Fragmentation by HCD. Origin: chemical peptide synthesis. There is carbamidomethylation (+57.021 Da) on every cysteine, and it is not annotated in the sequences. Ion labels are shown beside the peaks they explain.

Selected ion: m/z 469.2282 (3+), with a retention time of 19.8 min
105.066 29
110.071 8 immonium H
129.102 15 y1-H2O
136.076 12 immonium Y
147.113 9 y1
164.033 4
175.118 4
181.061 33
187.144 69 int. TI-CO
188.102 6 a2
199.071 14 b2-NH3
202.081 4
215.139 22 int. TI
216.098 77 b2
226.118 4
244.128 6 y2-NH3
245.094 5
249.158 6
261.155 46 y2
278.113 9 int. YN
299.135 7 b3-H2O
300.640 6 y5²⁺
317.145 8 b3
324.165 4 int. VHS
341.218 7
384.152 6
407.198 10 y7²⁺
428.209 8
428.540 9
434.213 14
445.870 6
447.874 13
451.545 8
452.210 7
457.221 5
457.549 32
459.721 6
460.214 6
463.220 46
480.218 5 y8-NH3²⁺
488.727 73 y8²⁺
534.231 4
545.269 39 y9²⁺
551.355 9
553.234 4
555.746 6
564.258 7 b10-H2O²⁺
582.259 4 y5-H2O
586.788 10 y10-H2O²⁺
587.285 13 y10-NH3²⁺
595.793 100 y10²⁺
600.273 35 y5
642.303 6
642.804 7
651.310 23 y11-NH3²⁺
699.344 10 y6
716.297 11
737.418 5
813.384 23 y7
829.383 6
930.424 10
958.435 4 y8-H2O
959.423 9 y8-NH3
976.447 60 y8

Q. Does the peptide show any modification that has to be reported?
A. None to report.

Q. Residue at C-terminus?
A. Lysine, i.e. K.

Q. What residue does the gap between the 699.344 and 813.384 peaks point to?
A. The gap is 114.040, which matches asparagine (N), residue mass 114.043.

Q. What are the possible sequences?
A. SQTIYNVHSDNK [firm]

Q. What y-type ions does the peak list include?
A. y1, y2, y5, y6, y7, y8, y9 and y10.